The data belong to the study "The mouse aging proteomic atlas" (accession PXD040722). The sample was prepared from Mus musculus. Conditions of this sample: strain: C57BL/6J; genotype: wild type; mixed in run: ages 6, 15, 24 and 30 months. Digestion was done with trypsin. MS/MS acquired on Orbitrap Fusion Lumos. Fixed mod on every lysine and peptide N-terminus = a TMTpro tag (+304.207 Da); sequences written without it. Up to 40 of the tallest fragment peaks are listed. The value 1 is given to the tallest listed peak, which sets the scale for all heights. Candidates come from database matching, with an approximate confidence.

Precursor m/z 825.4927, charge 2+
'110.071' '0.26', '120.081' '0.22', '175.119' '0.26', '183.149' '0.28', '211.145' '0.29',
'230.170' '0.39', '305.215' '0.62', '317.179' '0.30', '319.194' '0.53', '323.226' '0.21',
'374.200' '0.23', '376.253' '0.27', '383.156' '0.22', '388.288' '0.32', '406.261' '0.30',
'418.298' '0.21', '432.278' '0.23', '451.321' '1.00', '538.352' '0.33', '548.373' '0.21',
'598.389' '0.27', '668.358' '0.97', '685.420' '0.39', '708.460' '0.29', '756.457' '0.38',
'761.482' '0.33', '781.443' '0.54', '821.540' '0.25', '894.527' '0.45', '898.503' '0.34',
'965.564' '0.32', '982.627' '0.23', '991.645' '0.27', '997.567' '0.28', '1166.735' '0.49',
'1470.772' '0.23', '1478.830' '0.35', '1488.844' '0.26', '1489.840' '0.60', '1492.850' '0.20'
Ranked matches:
- TFDILASFK [99%]
Mods: only the fixed ones
Molecular formula: C66[13C]14H126N12[15N]4O20
Monoisotopic mass: 1648.9685 Da
Mass error: +1.4 ppm
Share of listed intensity explained: 40%
Bond coverage: 7 of 8
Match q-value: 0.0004
Neutral mass: 1648.971 Da
Explained peaks: 120.081: imm F; 305.215: whole tag; 406.261: b1; 451.321: y1; 598.389: y2; 668.358: b3; 685.420: y3; 756.457: y4; 781.443: b4; 894.527: b5; 965.564: b6; 982.627: y6